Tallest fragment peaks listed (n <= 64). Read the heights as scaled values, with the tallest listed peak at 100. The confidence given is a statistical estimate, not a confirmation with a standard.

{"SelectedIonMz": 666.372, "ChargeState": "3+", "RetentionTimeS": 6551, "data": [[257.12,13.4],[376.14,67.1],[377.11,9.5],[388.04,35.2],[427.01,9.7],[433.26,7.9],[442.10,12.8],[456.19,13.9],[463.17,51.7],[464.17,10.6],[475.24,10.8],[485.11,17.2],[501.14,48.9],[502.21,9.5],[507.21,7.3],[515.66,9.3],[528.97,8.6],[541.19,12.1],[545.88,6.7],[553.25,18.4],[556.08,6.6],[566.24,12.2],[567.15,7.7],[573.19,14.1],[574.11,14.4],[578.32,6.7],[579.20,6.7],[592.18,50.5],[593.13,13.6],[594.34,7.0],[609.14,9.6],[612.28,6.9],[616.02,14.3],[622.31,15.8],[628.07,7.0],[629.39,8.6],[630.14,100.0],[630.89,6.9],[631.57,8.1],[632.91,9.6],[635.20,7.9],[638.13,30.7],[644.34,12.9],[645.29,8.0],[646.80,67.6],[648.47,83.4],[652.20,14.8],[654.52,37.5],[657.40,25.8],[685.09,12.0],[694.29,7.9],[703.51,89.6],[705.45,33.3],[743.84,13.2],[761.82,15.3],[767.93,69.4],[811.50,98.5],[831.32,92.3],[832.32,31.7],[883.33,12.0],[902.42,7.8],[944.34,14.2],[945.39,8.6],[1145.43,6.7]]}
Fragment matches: 376.14 = y1; 377.11 = y1 13C; 433.26 = b7-H2O 2+; 442.10 = b7 2+; 463.17 = y2; 464.17 = y2 13C; 485.11 = b3; 515.66 = b8 2+; 573.19 = b9 2+; 592.18 = y3; 593.13 = y3 13C; 646.80 = b10 2+; 694.29 = b11-H2O 2+; 703.51 = b11 2+; 705.45 = y4; 767.93 = b12 2+; 811.50 = b13 2+; 883.33 = b7; 1145.43 = b9
Candidate sequences:
1) [TMT6plex]-PSAPSTLFDFLESK[TMT6plex] [0.90]
PTMs: a TMT 6/10/11-plex tag on the N-terminus and a TMT 6/10/11-plex tag on K14
Theoretical neutral mass: 1996.0923 Da
Share of listed intensity explained: 43%
Cleavages seen: 8 of 13
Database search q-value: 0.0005
Order not shown by the fragments: P1-A3, P4-L7

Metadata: organism=Homo sapiens. Conditions of this sample: strain: WM3918; material: melanoma cells; genotype: CRKL overexpression; extract: anti-V5 immunoprecipitation; multiplexed groups: V5-tagged CRKL bait (6 replicates) and untagged CRKL control (5 replicates). The peptides result from digestion with trypsin. Fragmentation: CID; instrument: Orbitrap Fusion Lumos. MS2 resolution: low (0.5 m/z tolerance).